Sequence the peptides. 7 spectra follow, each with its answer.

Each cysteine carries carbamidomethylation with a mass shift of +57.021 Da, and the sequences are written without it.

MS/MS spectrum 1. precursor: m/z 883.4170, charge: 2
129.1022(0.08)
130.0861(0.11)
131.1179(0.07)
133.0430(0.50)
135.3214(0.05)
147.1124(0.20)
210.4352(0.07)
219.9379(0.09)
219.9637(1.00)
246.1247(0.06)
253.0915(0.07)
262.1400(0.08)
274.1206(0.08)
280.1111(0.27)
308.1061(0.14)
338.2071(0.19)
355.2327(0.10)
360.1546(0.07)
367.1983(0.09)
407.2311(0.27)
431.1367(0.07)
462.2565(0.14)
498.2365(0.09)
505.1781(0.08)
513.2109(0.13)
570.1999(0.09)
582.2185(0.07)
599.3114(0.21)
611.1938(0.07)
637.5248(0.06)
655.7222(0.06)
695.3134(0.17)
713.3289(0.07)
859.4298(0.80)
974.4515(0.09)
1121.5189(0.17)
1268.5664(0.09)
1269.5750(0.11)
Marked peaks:
* 859.4298 = y7+
* 133.0430 = imm(C(cam))
* 599.3114 = y5+
* 147.1124 = y1+
* 338.2071 = b3+
* 1121.5189 = y9+
* 462.2565 = y4+
* 513.2109 = int. DPYH
* 130.0861 = y1-NH3+
* 974.4515 = y8+
* 498.2365 = b4+
* 570.1999 = int. CFFD
* 129.1022 = y1-H2O+
* 360.1546 = int. FDP
Candidate: (-17.03)-QIICFFDPYHDSIK - 99%
Molecular formula: C83H116N18O23S | Monoisotopic mass: 1764.8181 Da

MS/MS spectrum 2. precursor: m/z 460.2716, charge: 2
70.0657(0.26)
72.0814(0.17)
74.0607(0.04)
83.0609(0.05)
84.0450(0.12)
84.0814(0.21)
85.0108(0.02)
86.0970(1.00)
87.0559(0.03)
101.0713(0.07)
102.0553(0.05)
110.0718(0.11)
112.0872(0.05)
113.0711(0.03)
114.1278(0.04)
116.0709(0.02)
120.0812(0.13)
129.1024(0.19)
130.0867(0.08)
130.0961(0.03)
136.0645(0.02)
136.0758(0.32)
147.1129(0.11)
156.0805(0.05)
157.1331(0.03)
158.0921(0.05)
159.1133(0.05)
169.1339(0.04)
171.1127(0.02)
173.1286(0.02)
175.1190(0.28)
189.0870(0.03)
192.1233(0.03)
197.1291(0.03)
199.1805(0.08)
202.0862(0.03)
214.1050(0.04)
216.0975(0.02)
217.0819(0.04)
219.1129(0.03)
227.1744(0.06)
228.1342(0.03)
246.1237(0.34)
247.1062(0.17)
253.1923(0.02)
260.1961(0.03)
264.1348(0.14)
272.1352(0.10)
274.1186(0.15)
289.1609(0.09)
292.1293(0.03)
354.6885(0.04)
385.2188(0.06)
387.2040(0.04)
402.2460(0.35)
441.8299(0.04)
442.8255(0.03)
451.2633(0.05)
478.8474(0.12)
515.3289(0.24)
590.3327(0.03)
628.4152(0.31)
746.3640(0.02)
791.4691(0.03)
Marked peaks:
* 86.0970 = imm(L/I)
* 402.2460 = y3+
* 136.0758 = imm(Y)
* 628.4152 = y5+
* 175.1190 = y1+
* 515.3289 = y4+
* 274.1186 = b2-H2O+
* 264.1348 = a2+
* 84.0450 = imm(Q-NH3)
* 272.1352 = y2-NH3+
* 289.1609 = y2+
* 199.1805 = int. LI-CO
* 101.0713 = a1+
* 385.2188 = y3-NH3+
* 227.1744 = int. LI
* 451.2633 = precursor-H2O++
* 158.0921 = y1-NH3+
* 112.0872 = imm(R-NH3)
* 387.2040 = b3-H2O+
* 87.0559 = imm(N)
* 292.1293 = b2+
* 791.4691 = y6+
* 228.1342 = int. IN
Candidate: QYLIINR - 99%
Molecular formula: C42H70N12O11 | Monoisotopic mass: 918.5287 Da

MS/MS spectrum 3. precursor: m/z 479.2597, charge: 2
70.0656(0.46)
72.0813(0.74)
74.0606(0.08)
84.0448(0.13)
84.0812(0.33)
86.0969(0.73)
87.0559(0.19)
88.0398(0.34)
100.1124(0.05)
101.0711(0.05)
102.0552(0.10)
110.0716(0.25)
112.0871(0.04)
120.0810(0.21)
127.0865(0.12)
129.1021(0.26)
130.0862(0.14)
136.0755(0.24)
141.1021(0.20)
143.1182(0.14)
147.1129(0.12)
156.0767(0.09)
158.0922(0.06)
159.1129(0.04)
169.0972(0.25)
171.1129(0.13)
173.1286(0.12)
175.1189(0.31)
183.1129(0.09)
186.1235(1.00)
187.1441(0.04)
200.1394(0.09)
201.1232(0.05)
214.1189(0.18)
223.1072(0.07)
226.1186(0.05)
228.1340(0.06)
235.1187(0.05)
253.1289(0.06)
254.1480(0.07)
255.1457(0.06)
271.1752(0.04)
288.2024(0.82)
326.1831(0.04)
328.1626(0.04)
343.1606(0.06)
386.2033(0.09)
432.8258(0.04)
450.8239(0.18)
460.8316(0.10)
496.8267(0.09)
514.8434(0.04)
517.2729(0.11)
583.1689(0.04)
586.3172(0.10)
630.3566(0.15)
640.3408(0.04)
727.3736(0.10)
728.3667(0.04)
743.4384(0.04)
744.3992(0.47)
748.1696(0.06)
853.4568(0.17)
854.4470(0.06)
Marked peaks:
* 186.1235 = a2+
* 288.2024 = y2+
* 72.0813 = imm(V)
* 86.0969 = imm(L/I)
* 744.3992 = y6+
* 88.0398 = imm(D)
* 175.1189 = y1+
* 87.0559 = a1+
* 214.1189 = b2+
* 630.3566 = y5+
* 517.2729 = y4+
* 727.3736 = y6-NH3+
* 200.1394 = int. NI-CO
* 386.2033 = y3-NH3+
* 158.0922 = y1-NH3+
* 343.1606 = int. IND
* 228.1340 = int. NI
* 271.1752 = y2-NH3+
* 328.1626 = b3+
* 112.0871 = imm(R-NH3)
Candidate: NVNINDIR - 99%
Molecular formula: C39H68N14O14 | Monoisotopic mass: 956.5039 Da

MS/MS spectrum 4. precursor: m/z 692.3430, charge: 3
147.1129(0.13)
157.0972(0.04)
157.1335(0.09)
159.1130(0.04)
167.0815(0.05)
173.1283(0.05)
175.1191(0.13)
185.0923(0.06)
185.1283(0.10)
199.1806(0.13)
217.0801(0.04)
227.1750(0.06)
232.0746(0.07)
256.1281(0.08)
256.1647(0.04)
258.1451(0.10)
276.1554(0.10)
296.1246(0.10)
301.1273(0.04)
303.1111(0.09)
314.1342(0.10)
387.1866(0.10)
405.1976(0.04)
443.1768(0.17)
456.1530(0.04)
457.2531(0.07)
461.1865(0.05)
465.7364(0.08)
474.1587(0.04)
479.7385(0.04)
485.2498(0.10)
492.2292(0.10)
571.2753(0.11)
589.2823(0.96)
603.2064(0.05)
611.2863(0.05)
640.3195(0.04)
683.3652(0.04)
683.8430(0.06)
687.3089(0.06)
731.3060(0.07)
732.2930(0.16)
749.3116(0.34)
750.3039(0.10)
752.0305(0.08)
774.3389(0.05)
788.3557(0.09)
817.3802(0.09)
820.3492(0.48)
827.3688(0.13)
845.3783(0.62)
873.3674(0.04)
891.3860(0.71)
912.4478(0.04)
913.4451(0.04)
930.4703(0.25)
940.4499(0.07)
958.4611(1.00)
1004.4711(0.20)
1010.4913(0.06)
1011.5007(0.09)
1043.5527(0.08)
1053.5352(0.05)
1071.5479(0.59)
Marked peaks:
* 958.4611 = b9+
* 589.2823 = y5+
* 891.3860 = y8+
* 845.3783 = b8+
* 1071.5479 = b10+
* 820.3492 = y7+
* 749.3116 = y6+
* 930.4703 = a9+
* 1004.4711 = y9+
* 443.1768 = int. PSEE
* 732.2930 = y6-NH3+
* 827.3688 = b8-H2O+
* 147.1129 = y1+
* 199.1806 = int. LL-CO
* 571.2753 = y5-H2O+
* 258.1451 = y2-H2O+
* 296.1246 = int. PSE-H2O
* 387.1866 = y3-H2O+
* 314.1342 = int. PSE
* 276.1554 = y2+
* 485.2498 = b4+
* 185.1283 = b2+
* 492.2292 = y4+
* 157.1335 = a2+
* 303.1111 = int. AAC
* 788.3557 = b7+
* 817.3802 = a8+
* 1043.5527 = a10+
* 940.4499 = b9-H2O+
* 731.3060 = y6-H2O+
* 457.2531 = a4+
* 232.0746 = int. AC
* 227.1750 = int. LL
* 687.3089 = b6+
* 185.0923 = int. PS
* 1053.5352 = b10-H2O+
* 167.0815 = int. PS-H2O
* 256.1647 = int. IAA
* 405.1976 = y3+
* 301.1273 = int. YH
* 217.0801 = int. DT
* 479.7385 = b9++
* 157.0972 = int. PS-CO
Candidate: IAYHSDTGLLIAACPSEEK - 99%
Molecular formula: C90H143N23O31S | Monoisotopic mass: 2074.0041 Da

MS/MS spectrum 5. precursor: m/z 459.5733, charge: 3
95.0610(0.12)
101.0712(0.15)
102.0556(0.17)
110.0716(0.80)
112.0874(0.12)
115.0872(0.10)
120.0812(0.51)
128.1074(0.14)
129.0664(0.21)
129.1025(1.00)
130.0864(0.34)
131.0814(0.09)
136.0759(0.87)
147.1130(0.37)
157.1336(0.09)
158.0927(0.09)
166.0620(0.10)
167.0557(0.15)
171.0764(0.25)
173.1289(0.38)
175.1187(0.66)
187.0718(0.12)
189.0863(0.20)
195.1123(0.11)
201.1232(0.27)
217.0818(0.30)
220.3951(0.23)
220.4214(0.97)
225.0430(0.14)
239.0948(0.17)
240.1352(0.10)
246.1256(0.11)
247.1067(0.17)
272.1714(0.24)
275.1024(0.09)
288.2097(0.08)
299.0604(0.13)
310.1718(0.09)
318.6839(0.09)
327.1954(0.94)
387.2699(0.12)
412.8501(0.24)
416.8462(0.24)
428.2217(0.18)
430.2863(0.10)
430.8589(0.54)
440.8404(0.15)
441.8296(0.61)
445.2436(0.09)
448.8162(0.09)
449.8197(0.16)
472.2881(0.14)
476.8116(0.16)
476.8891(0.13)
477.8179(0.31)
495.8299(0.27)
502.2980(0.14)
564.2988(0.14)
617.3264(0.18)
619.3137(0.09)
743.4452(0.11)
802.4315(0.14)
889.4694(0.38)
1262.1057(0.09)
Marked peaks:
* 175.1187 = y1+
* 889.4694 = y8+
* 217.0818 = b2+
* 189.0863 = a2+
* 617.3264 = y5+
* 502.2980 = y4+
* 802.4315 = y7+
* 112.0874 = imm(R-NH3)
* 387.2699 = y3+
* 158.0927 = y1-NH3+
* 445.2436 = y8++
Candidate: TDASISGKDDIVR - 90%
Molecular formula: C56H97N17O23 | Monoisotopic mass: 1375.6943 Da

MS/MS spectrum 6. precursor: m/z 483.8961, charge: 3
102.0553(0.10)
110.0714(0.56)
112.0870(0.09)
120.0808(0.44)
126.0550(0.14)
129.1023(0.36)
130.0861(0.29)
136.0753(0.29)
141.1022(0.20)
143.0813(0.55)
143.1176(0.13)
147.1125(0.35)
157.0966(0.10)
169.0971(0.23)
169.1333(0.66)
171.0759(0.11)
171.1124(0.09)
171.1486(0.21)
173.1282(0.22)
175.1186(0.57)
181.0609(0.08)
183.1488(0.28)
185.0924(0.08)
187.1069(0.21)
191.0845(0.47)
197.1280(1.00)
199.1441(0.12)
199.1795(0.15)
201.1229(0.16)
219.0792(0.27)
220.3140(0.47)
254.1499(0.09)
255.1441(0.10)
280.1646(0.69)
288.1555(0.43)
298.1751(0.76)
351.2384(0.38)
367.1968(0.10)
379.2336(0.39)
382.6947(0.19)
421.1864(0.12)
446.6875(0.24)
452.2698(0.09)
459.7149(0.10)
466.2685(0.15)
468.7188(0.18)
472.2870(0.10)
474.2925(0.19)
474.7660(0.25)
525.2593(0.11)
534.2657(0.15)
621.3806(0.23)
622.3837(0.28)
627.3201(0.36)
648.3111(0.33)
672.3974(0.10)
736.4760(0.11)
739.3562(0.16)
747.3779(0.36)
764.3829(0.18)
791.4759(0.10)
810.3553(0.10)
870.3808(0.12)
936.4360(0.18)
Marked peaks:
* 175.1186 = y1+
* 110.0714 = imm(H)
* 120.0808 = imm(F)
* 627.3201 = y5+
* 382.6947 = y6++
* 936.4360 = y8+
* 468.7188 = y8++
* 764.3829 = y6+
* 525.2593 = y9++
* 459.7149 = y8-H2O++
* 102.0553 = a1+
* 112.0870 = imm(R-NH3)
Candidate: ESSPIGDHGTFFR - 90%
Molecular formula: C64H92N18O21 | Monoisotopic mass: 1448.6684 Da

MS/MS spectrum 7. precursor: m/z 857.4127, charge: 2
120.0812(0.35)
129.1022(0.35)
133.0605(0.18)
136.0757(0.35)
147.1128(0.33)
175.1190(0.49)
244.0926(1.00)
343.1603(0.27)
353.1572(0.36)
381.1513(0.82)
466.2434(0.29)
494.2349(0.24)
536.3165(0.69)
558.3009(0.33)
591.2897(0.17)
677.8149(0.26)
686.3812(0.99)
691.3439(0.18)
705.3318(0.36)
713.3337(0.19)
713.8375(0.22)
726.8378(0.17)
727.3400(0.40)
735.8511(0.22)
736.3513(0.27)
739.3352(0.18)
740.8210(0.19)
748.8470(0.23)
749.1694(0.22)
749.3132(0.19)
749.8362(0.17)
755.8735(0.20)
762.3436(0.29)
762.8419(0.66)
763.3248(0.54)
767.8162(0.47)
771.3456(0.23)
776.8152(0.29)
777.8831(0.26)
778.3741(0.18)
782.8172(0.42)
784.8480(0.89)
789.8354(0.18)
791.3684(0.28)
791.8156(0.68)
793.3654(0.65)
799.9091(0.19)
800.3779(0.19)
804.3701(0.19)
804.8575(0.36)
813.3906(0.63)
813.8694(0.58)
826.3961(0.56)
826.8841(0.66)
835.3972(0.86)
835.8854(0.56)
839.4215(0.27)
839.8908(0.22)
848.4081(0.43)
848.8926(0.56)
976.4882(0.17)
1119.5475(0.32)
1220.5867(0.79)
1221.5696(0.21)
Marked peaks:
* 244.0926 = b3+
* 686.3812 = y6+
* 381.1513 = b4+
* 1220.5867 = y11+
* 848.8926 = precursor-NH3++
* 175.1190 = y1+
* 848.4081 = precursor-H2O++
* 353.1572 = a4+
* 120.0812 = imm(F)
* 1119.5475 = y10+
* 466.2434 = a5+
* 494.2349 = b5+
* 749.3132 = b8-NH3+
Candidate: GGEHITGNFDPTALER - 90%
Molecular formula: C73H112N22O26 | Monoisotopic mass: 1712.8118 Da

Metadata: The material is from Plasmodium falciparum 3D7. The study identifies interaction partners of Plasmodium falciparum Cullin-2 by anti-HA immunoprecipitation and mass spectrometry. Parasites expressing HA-tagged Cullin-2 (cDDHA knock-in, kept on trimethoprim) were compared with wild-type parasite control immunoprecipitates in three experiments. Sample conditions: material: asexual blood-stage parasites (saponin-isolated); genotype: PfCullin-2-cDDHA knock-in (HA-tagged); treatment: bait PfCullin-2-HA; extract: anti-HA immunoprecipitate. Digestion enzyme: trypsin. Peptides were fragmented with HCD and the spectra were recorded on Q Exactive HF.